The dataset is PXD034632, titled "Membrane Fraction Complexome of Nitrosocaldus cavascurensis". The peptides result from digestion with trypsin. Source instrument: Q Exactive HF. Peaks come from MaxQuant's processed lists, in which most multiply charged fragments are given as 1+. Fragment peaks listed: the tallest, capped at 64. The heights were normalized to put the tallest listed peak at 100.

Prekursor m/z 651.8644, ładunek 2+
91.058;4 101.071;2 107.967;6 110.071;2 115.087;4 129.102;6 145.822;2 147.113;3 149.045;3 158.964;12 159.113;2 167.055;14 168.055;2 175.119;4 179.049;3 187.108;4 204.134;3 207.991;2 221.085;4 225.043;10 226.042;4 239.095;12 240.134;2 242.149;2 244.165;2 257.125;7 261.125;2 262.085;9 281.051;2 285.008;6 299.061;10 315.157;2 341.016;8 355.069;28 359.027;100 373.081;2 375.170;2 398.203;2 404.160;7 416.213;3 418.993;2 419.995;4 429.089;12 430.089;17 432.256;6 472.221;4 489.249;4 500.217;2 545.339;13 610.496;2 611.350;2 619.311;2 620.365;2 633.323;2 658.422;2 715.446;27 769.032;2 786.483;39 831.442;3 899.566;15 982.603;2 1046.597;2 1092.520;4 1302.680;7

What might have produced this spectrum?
{"AANM(+15.99)LAGIISGLR": "99%"}

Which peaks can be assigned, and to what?
115.087 a2; 175.119 y1; 242.149 int. LAG; 257.125 b3; 375.170 int. NM(+15.99)L; 404.160 b4; 432.256 y4; 500.217 b5-NH3; 545.339 y5; 658.422 y6; 715.446 y7; 786.483 y8; 899.566 y9; 982.603 y10-CH4SO; 1046.597 y10

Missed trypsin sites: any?
No.

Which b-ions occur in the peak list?
b3 and b4.

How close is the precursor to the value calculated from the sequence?
The calculated m/z equals 651.8636; accordingly, the error equals +1.3 ppm.